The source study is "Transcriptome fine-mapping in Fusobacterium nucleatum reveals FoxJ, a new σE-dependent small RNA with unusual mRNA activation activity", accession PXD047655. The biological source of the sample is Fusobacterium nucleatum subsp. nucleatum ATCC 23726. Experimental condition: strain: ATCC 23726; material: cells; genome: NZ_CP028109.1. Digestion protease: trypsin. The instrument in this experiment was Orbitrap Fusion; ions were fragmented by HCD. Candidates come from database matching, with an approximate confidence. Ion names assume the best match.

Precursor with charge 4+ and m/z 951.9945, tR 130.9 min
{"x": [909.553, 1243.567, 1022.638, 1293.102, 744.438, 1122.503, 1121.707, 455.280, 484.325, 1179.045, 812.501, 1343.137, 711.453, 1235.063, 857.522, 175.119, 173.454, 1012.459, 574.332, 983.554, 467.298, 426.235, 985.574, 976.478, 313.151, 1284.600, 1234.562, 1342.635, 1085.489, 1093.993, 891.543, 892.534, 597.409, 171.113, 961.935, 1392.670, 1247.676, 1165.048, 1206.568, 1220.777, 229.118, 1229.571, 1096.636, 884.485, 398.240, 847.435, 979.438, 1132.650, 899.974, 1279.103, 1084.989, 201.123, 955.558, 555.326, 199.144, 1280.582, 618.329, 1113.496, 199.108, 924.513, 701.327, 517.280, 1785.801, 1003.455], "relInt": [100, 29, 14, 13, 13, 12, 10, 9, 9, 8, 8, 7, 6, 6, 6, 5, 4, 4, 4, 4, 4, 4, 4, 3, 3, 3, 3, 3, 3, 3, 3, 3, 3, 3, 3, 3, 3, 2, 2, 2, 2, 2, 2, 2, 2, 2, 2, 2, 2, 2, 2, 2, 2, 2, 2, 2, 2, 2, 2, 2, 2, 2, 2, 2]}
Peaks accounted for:
175.12  y1
484.33  y4
597.41  y5
711.45  y6
812.50  y7
909.55  y8
455.28  y8(2+)
1022.64  y9
1121.71  y10
1220.78  y11
517.28  b5
618.33  b6
847.44  b9
976.48  b10
1206.57  b12
1785.80  b17
961.94  b18(2+)
1012.46  b19(2+)
1093.99  b20(2+)
1122.50  b21(2+)
1179.05  b22(2+)
1243.57  b23(2+)
1293.10  b24(2+)
1342.64  b25(2+)
467.30  y4-NH3
398.24  y7-NH3(2+)
892.53  y8-NH3
1003.46  b19-H2O(2+)
1084.99  b20-H2O(2+)
1113.50  b21-H2O(2+)
1234.56  b23-H2O(2+)
1235.06  b23-NH3(2+)
171.11  internal GL
199.11  internal PT
199.14  internal VV
201.12  internal LS
229.12  internal EV
313.15  internal PTN
426.24  internal IPTN
1085.49  b20-H2O(2+) M+1
1343.14  b25(2+) M+1
Peptide call: KLSGMTGTAETEATEFMHTYGLEVVVIPTNLPVIR (99%)
Calculated mass: 3803.9478 Da; Bond coverage: 21 of 34; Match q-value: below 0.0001; From protein: Protein translocase subunit SecA (secA, Q8RI93); Protein's organism: Fusobacterium nucleatum; Measured neutral mass: 3803.949 Da